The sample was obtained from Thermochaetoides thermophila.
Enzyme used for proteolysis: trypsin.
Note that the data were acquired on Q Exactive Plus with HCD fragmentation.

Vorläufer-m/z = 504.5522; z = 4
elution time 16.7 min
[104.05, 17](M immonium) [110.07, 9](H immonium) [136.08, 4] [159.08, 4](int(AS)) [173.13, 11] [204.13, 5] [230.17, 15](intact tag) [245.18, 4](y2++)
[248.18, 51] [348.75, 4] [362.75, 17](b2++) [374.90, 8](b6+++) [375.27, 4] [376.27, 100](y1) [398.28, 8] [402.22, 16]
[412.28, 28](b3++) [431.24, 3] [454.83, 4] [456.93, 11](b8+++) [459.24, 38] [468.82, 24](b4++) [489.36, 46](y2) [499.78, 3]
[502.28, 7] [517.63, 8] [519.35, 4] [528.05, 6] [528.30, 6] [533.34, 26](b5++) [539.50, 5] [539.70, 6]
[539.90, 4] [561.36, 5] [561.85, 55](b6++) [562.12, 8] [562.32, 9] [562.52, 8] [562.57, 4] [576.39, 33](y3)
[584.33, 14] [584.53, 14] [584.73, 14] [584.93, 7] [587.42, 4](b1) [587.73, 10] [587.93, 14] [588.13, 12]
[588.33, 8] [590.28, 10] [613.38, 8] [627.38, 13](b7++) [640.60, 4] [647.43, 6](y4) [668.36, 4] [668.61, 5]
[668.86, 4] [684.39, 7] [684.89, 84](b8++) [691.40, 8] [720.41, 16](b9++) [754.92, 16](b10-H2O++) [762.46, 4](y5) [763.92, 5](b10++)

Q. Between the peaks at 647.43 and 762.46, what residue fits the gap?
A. Gap: 115.03 | Match: aspartate (D) | Residue mass: 115.03

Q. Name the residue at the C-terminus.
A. K, lysine.

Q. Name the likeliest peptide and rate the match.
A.
#1 [TMT6plex]-K[TMT6plex]HVIEGMDASLK[TMT6plex] 99%

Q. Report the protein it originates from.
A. Putative voltage-gated protein (CTHT_0063760, G0SEH4, Chaetomium thermophilum), residues 111 to 122.